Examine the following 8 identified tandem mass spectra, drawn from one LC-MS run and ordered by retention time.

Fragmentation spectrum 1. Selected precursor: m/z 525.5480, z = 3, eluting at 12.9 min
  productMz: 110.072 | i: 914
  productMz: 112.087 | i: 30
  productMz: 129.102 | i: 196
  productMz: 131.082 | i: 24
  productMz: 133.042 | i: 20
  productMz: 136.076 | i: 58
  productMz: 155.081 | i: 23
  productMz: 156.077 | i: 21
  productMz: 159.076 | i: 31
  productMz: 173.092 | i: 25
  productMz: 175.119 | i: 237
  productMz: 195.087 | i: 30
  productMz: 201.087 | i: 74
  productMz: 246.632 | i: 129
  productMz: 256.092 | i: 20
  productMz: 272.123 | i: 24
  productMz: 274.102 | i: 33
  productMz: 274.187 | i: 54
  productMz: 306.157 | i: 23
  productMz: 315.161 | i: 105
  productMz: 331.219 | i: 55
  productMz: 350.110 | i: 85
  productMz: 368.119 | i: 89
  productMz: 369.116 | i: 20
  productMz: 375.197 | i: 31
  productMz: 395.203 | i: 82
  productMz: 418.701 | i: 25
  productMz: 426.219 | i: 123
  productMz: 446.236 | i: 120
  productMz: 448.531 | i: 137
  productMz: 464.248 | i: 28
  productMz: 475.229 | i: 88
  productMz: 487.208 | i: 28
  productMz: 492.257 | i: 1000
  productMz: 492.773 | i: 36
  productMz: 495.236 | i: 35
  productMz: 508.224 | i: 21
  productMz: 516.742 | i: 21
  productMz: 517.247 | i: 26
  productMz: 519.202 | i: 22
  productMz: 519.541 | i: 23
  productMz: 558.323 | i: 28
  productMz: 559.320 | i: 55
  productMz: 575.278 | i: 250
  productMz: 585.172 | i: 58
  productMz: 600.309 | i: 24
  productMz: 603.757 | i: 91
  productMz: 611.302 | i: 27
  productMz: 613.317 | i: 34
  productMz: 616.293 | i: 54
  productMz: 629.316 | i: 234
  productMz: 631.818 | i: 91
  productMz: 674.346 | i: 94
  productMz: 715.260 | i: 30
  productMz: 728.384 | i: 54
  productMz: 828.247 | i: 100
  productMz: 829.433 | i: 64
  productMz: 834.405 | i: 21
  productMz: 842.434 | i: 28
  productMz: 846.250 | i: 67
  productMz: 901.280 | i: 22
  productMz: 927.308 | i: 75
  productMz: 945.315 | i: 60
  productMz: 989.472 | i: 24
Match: DDHGC[Carbamidomethyl]C[Carbamidomethyl]TVHPGYR as its M+1 isotope
P(correct): 99%
Identified fragments: 175.119 -> y1; 395.203 -> y3; 492.257 -> y4; 246.632 -> y4(2+); 629.316 -> y5; 315.161 -> y5(2+); 728.384 -> y6; 829.433 -> y7; 495.236 -> y8(2+); 603.757 -> y10(2+); 448.531 -> y11(3+); 368.119 -> b3; 585.172 -> b5; 846.250 -> b7; 945.315 -> b8; 475.229 -> y4-NH3; 350.110 -> b3-H2O; 828.247 -> b7-H2O; 927.308 -> b8-H2O; 519.541 -> precursor-NH3(3+); 155.081 -> internal-PG; 195.087 -> internal-HG; 110.072 -> imm. H; 112.087 -> imm. R-NH3; 133.042 -> imm. C(cam); 136.076 -> imm. Y

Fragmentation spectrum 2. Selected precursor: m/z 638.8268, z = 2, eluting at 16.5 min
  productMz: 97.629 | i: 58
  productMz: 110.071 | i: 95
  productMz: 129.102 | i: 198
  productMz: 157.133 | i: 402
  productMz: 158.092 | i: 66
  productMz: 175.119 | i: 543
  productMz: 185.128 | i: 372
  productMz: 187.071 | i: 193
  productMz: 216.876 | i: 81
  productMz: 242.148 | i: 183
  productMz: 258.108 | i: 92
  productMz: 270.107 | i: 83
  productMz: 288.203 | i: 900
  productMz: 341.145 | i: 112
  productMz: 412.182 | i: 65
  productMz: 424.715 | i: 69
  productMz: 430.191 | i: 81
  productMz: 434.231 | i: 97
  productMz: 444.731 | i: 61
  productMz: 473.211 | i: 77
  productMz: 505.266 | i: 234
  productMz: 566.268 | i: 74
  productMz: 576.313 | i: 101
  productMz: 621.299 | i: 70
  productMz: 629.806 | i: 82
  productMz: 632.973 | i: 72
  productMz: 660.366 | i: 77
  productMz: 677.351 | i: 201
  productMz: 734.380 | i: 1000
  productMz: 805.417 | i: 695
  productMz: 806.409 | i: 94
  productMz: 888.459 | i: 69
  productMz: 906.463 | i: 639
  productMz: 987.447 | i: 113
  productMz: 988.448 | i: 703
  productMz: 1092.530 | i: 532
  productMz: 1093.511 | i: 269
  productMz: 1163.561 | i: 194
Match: IAGETAGTAASATR
P(correct): 99%
Identified fragments: 175.119 -> y1; 434.231 -> y4; 505.266 -> y5; 576.313 -> y6; 677.351 -> y7; 734.380 -> y8; 805.417 -> y9; 906.463 -> y10; 1092.530 -> y12; 1163.561 -> y13; 185.128 -> b2; 242.148 -> b3; 158.092 -> y1-NH3; 888.459 -> y10-H2O; 444.731 -> y10-H2O(2+); 157.133 -> a2; 187.071 -> internal-GE; 258.108 -> internal-AGE

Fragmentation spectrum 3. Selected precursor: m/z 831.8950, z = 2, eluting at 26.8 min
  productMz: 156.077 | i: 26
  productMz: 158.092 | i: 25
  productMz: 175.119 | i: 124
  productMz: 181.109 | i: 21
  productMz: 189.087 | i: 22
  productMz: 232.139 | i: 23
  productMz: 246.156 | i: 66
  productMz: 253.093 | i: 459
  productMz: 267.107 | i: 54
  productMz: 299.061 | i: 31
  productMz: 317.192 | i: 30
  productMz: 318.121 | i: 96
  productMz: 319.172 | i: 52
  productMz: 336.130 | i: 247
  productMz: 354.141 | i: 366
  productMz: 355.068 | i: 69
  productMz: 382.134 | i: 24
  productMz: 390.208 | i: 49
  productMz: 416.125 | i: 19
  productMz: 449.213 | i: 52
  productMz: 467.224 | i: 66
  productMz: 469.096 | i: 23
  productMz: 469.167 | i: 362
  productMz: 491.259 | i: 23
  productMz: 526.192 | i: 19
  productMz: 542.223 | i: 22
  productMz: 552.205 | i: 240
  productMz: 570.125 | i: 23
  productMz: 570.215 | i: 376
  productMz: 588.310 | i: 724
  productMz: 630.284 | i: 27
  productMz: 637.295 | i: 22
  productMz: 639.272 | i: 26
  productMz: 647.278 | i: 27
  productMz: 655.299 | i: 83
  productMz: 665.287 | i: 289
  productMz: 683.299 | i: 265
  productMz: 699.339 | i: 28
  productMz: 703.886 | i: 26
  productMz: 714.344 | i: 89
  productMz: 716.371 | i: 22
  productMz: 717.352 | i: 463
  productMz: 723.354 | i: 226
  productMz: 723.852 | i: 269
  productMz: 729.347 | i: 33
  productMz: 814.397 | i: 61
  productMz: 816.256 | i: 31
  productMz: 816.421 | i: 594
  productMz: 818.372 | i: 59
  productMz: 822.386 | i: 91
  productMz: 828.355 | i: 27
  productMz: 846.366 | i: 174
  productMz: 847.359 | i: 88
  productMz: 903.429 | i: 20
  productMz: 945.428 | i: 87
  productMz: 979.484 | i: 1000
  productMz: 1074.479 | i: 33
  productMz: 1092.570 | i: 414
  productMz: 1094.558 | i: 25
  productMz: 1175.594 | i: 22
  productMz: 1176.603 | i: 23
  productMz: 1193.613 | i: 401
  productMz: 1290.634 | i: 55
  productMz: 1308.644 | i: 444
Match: SEHDTLYVEPTASGR as its M+1 isotope
P(correct): 99%
Identified fragments: 175.119 -> y1; 232.139 -> y2; 319.172 -> y3; 390.208 -> y4; 491.259 -> y5; 588.310 -> y6; 717.352 -> y7; 816.421 -> y8; 979.484 -> y9; 1092.570 -> y10; 1193.613 -> y11; 1308.644 -> y12; 723.354 -> y13(2+); 354.141 -> b3; 469.167 -> b4; 570.215 -> b5; 683.299 -> b6; 846.366 -> b7; 945.428 -> b8; 1074.479 -> b9; 158.092 -> y1-NH3; 699.339 -> y7-H2O; 1175.594 -> y11-H2O; 1290.634 -> y12-H2O; 714.344 -> y13-H2O(2+); 336.130 -> b3-H2O; 552.205 -> b5-H2O; 665.287 -> b6-H2O; 828.355 -> b7-H2O; 189.087 -> a2; 542.223 -> a5; 818.372 -> a7; 822.386 -> precursor-H2O(2+); 253.093 -> internal-HD; 267.107 -> internal-EH; 382.134 -> internal-EHD; 467.224 -> internal-HDTL; 723.852 -> y13(2+) isotope; 1176.603 -> y11-H2O isotope

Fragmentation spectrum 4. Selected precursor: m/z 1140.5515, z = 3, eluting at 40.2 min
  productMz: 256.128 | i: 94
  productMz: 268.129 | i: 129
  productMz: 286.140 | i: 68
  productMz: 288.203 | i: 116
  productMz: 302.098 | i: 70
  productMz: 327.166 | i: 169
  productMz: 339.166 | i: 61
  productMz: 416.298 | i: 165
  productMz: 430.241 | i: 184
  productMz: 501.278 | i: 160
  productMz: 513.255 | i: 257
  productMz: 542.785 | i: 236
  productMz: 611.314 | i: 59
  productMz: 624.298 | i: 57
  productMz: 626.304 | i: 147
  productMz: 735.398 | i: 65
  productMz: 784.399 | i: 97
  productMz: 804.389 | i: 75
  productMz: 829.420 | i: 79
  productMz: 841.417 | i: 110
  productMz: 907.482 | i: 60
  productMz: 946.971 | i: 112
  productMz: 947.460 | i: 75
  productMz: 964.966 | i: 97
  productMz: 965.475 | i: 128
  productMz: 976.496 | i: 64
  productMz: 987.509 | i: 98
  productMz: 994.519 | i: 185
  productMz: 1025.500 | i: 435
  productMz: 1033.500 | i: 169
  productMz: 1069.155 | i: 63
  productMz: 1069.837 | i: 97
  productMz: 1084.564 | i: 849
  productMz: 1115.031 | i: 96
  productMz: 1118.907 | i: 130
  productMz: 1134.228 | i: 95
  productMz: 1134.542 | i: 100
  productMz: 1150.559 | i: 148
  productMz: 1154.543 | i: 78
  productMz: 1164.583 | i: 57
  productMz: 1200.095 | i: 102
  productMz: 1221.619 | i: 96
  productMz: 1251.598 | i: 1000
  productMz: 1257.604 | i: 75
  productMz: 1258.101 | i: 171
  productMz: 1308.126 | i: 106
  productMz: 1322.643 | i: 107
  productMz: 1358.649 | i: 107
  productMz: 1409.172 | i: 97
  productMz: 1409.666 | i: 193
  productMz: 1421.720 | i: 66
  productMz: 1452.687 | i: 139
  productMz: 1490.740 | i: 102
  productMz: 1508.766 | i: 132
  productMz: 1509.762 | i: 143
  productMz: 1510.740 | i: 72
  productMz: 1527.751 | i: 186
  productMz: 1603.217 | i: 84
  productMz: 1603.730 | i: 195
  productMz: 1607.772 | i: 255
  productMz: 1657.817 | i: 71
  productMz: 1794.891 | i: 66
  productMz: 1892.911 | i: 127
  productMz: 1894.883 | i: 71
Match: VLDGESTTTDVAYHGVDTSTFHPPTEEDKLR as its M+2 isotope
P(correct): 90%
Identified fragments: 288.203 -> y2; 416.298 -> y3; 987.509 -> y8; 1084.564 -> y9; 542.785 -> y9(2+); 1221.619 -> y10; 611.314 -> y10(2+); 1657.817 -> y14; 829.420 -> y14(2+); 964.966 -> y17(2+); 1033.500 -> y18(2+); 1115.031 -> y19(2+); 1150.559 -> y20(2+); 1200.095 -> y21(2+); 1257.604 -> y22(2+); 1308.126 -> y23(2+); 1358.649 -> y24(2+); 1409.172 -> y25(2+); 1452.687 -> y26(2+); 1603.217 -> y29(2+); 1069.155 -> y29(3+); 286.140 -> internal-LDG; 302.098 -> internal-DGE; 965.475 -> y17(2+) isotope; 1258.101 -> y22(2+) isotope; 1409.666 -> y25(2+) isotope; 1603.730 -> y29(2+) isotope

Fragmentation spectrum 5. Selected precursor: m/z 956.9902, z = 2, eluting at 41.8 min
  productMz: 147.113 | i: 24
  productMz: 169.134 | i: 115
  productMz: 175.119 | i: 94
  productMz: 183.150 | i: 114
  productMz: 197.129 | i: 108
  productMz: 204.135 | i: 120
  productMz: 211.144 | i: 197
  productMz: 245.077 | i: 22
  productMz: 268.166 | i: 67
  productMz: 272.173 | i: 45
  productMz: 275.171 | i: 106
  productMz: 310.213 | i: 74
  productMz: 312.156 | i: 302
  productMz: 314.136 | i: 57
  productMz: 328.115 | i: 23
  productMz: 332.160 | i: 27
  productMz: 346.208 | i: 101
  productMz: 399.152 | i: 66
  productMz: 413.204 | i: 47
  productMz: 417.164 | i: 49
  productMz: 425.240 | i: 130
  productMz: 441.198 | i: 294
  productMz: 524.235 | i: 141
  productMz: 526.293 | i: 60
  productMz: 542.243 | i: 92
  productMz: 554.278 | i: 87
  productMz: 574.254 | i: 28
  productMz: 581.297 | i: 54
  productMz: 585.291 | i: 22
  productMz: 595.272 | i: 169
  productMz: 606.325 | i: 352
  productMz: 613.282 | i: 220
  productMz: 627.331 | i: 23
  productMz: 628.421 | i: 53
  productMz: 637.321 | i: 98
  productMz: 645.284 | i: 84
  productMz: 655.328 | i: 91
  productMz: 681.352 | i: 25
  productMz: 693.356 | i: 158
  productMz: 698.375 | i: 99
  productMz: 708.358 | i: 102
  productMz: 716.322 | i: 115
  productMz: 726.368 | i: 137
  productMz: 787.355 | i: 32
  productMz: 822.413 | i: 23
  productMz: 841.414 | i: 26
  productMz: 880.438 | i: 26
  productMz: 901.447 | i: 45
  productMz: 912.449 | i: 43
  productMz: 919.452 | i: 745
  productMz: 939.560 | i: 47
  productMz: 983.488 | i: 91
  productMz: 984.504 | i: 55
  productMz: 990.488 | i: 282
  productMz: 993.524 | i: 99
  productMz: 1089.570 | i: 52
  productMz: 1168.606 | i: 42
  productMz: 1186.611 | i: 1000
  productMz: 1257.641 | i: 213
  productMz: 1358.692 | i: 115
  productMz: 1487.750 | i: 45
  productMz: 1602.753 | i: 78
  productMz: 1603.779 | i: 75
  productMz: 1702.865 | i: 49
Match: LPVDETAPVAPESPYAAGK as its M+1 isotope
P(correct): 99%
Identified fragments: 147.113 -> y1; 204.135 -> y2; 275.171 -> y3; 346.208 -> y4; 606.325 -> y6; 693.356 -> y7; 919.452 -> y9; 990.488 -> y10; 1186.611 -> y12; 1257.641 -> y13; 1358.692 -> y14; 1487.750 -> y15; 1602.753 -> y16; 211.144 -> b2; 310.213 -> b3; 425.240 -> b4; 554.278 -> b5; 655.328 -> b6; 726.368 -> b7; 993.524 -> b10; 901.447 -> y9-H2O; 1168.606 -> y12-H2O; 585.291 -> y12-NH3(2+); 637.321 -> b6-H2O; 708.358 -> b7-H2O; 183.150 -> a2; 627.331 -> a6; 698.375 -> a7; 169.134 -> internal-PV-CO; 197.129 -> internal-PV; 245.077 -> internal-DE; 268.166 -> internal-APV; 312.156 -> internal-PVD; 314.136 -> internal-PES; 332.160 -> internal-PYA; 417.164 -> internal-DETA; 441.198 -> internal-PVDE; 542.243 -> internal-PVDET; 574.254 -> internal-PESPY; 581.297 -> internal-PVAPES; 613.282 -> internal-PVDETA; 645.284 -> internal-PESPYA

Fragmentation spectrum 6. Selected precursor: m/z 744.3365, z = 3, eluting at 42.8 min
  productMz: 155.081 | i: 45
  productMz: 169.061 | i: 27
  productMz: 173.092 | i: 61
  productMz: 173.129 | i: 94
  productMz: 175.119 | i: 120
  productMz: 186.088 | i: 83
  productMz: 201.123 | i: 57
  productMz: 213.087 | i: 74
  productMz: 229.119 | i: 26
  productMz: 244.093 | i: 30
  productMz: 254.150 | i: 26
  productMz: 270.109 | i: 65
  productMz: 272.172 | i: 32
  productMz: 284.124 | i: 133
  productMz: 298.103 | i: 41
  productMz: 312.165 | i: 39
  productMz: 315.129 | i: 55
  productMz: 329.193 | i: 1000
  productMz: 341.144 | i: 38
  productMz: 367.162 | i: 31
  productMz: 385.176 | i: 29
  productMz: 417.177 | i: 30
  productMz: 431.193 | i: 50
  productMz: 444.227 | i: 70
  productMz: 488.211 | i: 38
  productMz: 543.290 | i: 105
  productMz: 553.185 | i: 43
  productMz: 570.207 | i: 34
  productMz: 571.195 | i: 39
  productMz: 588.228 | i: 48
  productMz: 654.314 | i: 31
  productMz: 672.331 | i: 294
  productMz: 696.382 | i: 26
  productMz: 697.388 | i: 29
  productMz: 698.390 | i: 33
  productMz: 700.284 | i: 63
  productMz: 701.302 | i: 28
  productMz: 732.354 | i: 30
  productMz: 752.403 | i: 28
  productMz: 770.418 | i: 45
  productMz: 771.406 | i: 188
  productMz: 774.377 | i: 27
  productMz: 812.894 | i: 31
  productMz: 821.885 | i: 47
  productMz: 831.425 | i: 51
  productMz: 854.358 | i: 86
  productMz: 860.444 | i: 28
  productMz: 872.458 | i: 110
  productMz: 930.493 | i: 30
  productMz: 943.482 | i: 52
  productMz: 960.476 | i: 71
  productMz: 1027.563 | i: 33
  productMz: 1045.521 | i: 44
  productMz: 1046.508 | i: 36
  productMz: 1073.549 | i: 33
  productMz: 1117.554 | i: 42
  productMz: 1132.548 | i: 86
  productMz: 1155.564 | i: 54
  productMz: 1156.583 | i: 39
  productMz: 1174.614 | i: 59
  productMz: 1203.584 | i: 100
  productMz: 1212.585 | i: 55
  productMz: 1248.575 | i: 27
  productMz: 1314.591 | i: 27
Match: ANEEGSPGEFGPDATVEVDPGR as its M+1 isotope
P(correct): 99%
Identified fragments: 175.119 -> y1; 329.193 -> y3; 444.227 -> y4; 543.290 -> y5; 672.331 -> y6; 771.406 -> y7; 872.458 -> y8; 943.482 -> y9; 1155.564 -> y11; 1212.585 -> y12; 821.885 -> y16(2+); 186.088 -> b2; 315.129 -> b3; 588.228 -> b6; 312.165 -> y3-NH3; 654.314 -> y6-H2O; 812.894 -> y16-H2O(2+); 169.061 -> b2-NH3; 298.103 -> b3-NH3; 570.207 -> b6-H2O; 571.195 -> b6-NH3; 155.081 -> internal-PG; 173.092 -> internal-AT; 173.129 -> internal-TV-CO; 201.123 -> internal-TV; 213.087 -> internal-PD; 229.119 -> internal-VE; 244.093 -> internal-NE; 270.109 -> internal-GPD; 284.124 -> internal-PGE; 341.144 -> internal-GPDA; 417.177 -> internal-FGPD; 431.193 -> internal-PGEF; 488.211 -> internal-PGEFG

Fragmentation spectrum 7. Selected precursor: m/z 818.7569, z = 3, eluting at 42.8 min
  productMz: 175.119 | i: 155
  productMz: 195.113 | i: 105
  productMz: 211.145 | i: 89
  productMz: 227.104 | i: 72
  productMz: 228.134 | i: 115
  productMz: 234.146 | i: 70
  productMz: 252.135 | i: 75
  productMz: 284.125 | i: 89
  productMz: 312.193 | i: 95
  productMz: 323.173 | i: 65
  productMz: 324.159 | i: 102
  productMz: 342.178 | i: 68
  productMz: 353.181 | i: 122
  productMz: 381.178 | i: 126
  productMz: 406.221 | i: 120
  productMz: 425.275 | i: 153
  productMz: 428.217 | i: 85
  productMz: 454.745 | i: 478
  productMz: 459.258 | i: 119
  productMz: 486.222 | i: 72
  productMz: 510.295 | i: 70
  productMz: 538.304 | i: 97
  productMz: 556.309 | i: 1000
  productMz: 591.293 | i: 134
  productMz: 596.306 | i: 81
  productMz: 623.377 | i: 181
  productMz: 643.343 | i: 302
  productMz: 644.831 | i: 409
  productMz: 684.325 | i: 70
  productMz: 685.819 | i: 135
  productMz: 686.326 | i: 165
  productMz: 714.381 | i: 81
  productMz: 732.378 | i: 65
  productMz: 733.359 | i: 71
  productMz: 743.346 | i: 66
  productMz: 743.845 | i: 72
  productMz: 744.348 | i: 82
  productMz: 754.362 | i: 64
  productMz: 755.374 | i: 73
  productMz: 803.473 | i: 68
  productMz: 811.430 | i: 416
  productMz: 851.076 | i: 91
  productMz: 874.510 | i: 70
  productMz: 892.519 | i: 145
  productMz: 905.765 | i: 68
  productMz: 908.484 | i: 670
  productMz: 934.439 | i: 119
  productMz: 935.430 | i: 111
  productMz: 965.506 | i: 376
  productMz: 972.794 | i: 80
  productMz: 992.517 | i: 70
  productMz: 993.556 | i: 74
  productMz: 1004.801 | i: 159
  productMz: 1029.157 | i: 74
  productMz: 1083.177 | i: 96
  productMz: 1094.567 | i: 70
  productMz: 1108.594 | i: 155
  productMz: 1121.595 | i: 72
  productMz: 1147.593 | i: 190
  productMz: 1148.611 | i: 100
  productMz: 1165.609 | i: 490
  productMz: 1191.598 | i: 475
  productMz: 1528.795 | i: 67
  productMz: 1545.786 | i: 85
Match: LPLTPTPTATDGPPEGPPASPPQSK as its M+1 isotope
P(correct): 99%
Identified fragments: 234.146 -> y2; 459.258 -> y4; 556.309 -> y5; 643.343 -> y6; 714.381 -> y7; 811.430 -> y8; 406.221 -> y8(2+); 908.484 -> y9; 454.745 -> y9(2+); 965.506 -> y10; 1191.598 -> y12; 596.306 -> y12(2+); 644.831 -> y13(2+); 211.145 -> b2; 425.275 -> b4; 623.377 -> b6; 892.519 -> b9; 993.556 -> b10; 1108.594 -> b11; 1165.609 -> b12; 1545.786 -> b16; 538.304 -> y5-H2O; 803.473 -> b8-H2O; 874.510 -> b9-H2O; 1147.593 -> b12-H2O; 195.113 -> internal-PP; 227.104 -> internal-PE; 252.135 -> internal-GPP; 284.125 -> internal-PEG; 312.193 -> internal-PLT; 323.173 -> internal-PPQ; 353.181 -> internal-PPAS; 381.178 -> internal-GPPE; 486.222 -> internal-PTATD; 510.295 -> internal-PLTPT

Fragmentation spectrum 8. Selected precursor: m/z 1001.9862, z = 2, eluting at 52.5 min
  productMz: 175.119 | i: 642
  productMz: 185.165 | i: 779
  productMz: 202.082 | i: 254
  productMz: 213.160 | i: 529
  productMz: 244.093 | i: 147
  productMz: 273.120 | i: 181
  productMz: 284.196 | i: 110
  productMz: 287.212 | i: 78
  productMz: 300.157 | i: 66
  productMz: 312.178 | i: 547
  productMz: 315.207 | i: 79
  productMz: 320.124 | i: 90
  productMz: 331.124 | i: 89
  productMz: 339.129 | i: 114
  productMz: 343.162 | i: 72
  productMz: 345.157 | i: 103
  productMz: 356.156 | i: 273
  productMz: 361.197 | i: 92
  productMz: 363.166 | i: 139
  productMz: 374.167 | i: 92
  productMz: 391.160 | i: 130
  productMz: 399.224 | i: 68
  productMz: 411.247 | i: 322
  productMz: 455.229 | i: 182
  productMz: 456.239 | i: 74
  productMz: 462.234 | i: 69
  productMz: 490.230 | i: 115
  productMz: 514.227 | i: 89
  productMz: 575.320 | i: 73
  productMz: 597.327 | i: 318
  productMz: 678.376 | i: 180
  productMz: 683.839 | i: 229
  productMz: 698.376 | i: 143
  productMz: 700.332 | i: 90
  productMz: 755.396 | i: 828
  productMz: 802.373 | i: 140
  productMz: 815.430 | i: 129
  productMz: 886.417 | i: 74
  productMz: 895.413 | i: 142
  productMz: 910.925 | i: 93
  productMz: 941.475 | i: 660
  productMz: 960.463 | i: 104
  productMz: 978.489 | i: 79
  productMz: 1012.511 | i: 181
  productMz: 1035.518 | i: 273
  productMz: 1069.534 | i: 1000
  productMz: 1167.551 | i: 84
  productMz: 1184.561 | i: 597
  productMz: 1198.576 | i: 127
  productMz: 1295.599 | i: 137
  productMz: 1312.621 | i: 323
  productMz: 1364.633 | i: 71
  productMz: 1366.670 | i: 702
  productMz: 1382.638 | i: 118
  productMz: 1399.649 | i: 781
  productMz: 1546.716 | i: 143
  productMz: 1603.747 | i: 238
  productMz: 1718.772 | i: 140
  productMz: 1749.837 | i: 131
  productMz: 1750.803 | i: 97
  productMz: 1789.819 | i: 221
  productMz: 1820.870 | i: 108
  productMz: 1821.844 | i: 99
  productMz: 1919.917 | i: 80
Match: VIADGFSQDGAWGTWVHR as its M+1 isotope
P(correct): 99%
Identified fragments: 175.119 -> y1; 312.178 -> y2; 411.247 -> y3; 597.327 -> y4; 698.376 -> y5; 755.396 -> y6; 941.475 -> y7; 1012.511 -> y8; 1069.534 -> y9; 1184.561 -> y10; 1312.621 -> y11; 1399.649 -> y12; 700.332 -> y12(2+); 1546.716 -> y13; 1603.747 -> y14; 802.373 -> y14(2+); 1718.772 -> y15; 1789.819 -> y16; 895.413 -> y16(2+); 213.160 -> b2; 284.196 -> b3; 399.224 -> b4; 1295.599 -> y11-NH3; 1382.638 -> y12-NH3; 185.165 -> a2; 244.093 -> internal-QD; 300.157 -> internal-IAD; 320.124 -> internal-DGF; 331.124 -> internal-SQD; 345.157 -> internal-WGT; 363.166 -> internal-FSQ; 391.160 -> internal-ADGF

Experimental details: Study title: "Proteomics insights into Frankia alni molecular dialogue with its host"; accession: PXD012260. The sample comes from Frankia alni ACN14a. The sample: strain: ACN14a. Digested with trypsin. Instrument | Q Exactive.